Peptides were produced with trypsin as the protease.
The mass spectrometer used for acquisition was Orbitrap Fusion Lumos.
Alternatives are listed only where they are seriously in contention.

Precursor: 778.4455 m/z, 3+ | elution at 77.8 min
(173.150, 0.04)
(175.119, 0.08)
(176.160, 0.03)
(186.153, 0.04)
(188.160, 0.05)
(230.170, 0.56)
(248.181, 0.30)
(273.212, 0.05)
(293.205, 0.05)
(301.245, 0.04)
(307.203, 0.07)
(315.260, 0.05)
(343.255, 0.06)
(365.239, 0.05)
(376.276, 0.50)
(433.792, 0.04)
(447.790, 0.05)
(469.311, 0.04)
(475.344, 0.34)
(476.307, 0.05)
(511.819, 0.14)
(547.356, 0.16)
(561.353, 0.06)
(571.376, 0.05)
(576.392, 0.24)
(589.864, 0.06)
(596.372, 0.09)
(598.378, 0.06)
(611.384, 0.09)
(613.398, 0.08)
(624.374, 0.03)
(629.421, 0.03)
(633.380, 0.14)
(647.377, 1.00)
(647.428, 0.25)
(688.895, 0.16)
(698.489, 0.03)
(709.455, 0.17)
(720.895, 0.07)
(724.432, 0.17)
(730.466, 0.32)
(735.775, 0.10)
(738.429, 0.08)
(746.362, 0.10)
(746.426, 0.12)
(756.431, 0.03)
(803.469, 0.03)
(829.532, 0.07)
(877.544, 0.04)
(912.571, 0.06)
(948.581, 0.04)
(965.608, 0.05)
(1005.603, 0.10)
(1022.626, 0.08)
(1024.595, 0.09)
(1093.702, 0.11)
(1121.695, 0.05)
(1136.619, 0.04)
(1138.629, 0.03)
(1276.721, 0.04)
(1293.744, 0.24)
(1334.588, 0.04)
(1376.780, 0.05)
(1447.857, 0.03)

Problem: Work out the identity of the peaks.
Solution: 647.377 b11++; 230.170 intact tag; 376.276 y1; 475.344 y2; 730.466 y5-CH4SO; 647.428 y4; 576.392 y3; 1293.744 b11; 709.455 b4-NH3; 511.819 b8++; 1093.702 a9; 1005.603 b8-NH3; 596.372 b3-NH3; 1022.626 b8; 613.398 b3; 829.532 y6-CH4SO; 720.895 b12++; 307.203 b3++; 343.255 b1; 561.353 b9++; 589.864 b10++; 1376.780 b12-CH4SO; 965.608 b7; 315.260 a1; 447.790 b6++; 1121.695 b9; 948.581 b7-NH3; 877.544 b6-NH3; 1276.721 b11-NH3; 629.421 y4-H2O

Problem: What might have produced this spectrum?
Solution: [TMT6plex]-LNRLPAAGVGDM[Oxidation]VM[Oxidation]ATVK[TMT6plex]
Confidence: firm, 99%
Other candidates: nothing close

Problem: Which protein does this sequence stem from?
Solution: Large ribosomal subunit protein uL14 (Rpl23, P62830), residues 49 to 66.

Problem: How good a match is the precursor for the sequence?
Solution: With a calculated m/z of 778.4410, the error comes to +5.7 ppm.

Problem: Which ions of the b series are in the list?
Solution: b1, b3, b6, b7, b8, b9, b10, b11 and b12.

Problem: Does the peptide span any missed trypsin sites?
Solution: No cut occurred after R3, so the count is 1.